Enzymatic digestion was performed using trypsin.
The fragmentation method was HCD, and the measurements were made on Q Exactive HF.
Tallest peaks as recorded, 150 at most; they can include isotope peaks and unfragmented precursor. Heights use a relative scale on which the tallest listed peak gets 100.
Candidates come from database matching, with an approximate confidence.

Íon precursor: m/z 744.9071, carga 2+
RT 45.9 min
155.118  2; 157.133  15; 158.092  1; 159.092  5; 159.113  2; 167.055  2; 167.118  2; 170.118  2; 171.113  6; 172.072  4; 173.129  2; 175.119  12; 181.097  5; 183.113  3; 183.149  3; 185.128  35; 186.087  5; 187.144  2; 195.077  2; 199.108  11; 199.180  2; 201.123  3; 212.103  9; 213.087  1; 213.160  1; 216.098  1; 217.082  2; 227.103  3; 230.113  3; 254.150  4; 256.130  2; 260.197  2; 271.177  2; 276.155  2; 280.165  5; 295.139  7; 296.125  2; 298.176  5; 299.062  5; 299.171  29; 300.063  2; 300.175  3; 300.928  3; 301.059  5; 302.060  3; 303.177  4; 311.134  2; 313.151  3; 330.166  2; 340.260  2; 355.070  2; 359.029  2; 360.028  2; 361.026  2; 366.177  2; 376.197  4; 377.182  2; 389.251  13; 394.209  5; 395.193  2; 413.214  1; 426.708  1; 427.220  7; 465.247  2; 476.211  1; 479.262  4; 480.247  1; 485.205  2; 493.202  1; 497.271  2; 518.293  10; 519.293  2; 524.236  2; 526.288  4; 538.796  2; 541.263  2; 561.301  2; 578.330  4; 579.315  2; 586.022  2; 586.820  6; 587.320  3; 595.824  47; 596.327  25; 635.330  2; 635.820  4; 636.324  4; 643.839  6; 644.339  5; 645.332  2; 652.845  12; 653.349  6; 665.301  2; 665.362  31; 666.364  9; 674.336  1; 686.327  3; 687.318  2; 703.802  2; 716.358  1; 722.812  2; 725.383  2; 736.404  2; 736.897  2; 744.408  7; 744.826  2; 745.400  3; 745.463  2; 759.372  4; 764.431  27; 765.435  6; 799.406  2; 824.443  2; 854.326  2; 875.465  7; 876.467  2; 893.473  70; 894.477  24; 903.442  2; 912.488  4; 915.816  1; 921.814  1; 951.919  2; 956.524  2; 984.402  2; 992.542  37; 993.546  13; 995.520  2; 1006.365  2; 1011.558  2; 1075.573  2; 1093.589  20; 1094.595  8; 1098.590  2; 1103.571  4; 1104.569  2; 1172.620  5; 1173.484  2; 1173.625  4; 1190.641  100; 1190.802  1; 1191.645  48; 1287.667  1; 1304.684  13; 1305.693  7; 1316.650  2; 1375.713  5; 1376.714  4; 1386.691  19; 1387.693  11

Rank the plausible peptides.
IANPTVEVFEK(hib)R (confidence 0.90)

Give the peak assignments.
157.13,a2
158.09,y1-NH3
167.12,b2-H2O
171.11,internal-PT-CO
173.13,internal-TV-CO
175.12,y1
181.10,internal-PT-H2O
183.11,internal-TV-H2O
185.13,b2
186.09,internal-AN
199.11,internal-PT
201.12,internal-TV
212.10,internal-NP
271.18,a3
280.17,internal-PTV-H2O
295.14,internal-NPT-H2O
298.18,internal-PTV
299.17,b3
300.18,b3 isotope
313.15,internal-NPT
330.17,internal-TVE
389.25,y2
427.22,internal-PTVE
479.26,b5-H2O
480.25,b5-NH3
497.27,b5
518.29,y3
519.29,y3 isotope
526.29,internal-PTVEV
578.33,b6-H2O
579.32,b6-NH3
586.82,y9-H2O(2+)
587.32,y9-H2O(2+) isotope
595.82,y9(2+)
596.33,y9(2+) isotope
643.84,y10-H2O(2+)
644.34,y10-H2O(2+) isotope
652.85,y10(2+)
653.35,y10(2+) isotope
665.36,y4
666.36,y4 isotope
725.38,b7
764.43,y5
765.44,y5 isotope
824.44,b8
875.47,y6-H2O
876.47,y6-H2O isotope
893.47,y6
894.48,y6 isotope
992.54,y7
993.55,y7 isotope
1075.57,y8-H2O
1093.59,y8
1094.60,y8 isotope
1172.62,y9-H2O
1173.63,y9-H2O isotope
1190.64,y9
1191.65,y9 isotope
1287.67,y10-NH3
1304.68,y10
1305.69,y10 isotope
1375.71,y11
1376.71,y11 isotope